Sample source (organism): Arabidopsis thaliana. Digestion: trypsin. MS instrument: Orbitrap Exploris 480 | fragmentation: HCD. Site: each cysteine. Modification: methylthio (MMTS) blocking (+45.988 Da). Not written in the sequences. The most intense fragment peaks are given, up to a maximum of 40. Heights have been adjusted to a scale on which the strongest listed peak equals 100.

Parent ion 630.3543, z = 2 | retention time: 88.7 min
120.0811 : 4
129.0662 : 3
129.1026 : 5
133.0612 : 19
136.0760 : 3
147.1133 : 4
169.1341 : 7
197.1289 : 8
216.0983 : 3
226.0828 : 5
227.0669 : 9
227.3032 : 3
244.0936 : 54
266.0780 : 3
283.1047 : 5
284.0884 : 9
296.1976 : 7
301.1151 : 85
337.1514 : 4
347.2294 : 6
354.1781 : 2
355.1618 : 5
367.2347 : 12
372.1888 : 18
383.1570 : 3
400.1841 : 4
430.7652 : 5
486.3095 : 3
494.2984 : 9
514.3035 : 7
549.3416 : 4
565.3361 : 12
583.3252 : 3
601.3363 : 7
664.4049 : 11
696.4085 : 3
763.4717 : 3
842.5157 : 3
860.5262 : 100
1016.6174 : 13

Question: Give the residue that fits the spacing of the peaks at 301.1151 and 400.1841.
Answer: gap=99.0690; residue=valine (V); residue mass=99.0684

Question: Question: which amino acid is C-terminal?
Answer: It is lysine (K).

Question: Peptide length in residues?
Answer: It contains 12 residues.

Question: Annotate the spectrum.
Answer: 120.0811 imm. F; 129.1026 y1-H2O; 147.1133 y1; 169.1341 internal-VP-CO; 197.1289 internal-VP; 216.0983 a2; 226.0828 b2-H2O; 227.0669 b2-NH3; 244.0936 b2; 283.1047 b3-H2O; 284.0884 b3-NH3; 296.1976 internal-VPV; 301.1151 b3; 347.2294 y3; 367.2347 internal-PVVA; 372.1888 a4; 383.1570 b4-NH3; 400.1841 b4; 430.7652 y8++; 494.2984 y4; 514.3035 internal-PVVAF; 565.3361 y5; 601.3363 internal-PVVAFS; 664.4049 y6; 763.4717 y7; 842.5157 y8-H2O; 860.5262 y8; 1016.6174 y10

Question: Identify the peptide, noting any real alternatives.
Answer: DQGVPVVAFSLK - 99%

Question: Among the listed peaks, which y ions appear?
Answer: y1, y3, y4, y5, y6, y7, y8 and y10.

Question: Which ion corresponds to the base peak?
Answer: The annotation at m/z 860.5262 is y8, which stands for the last 8 residues (PVVAFSLK), charge 1+.

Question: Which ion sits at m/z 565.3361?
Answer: m/z 565.3361 = y5; the last 5 residues (AFSLK), charge 1+.

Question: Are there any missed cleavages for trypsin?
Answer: No site was missed.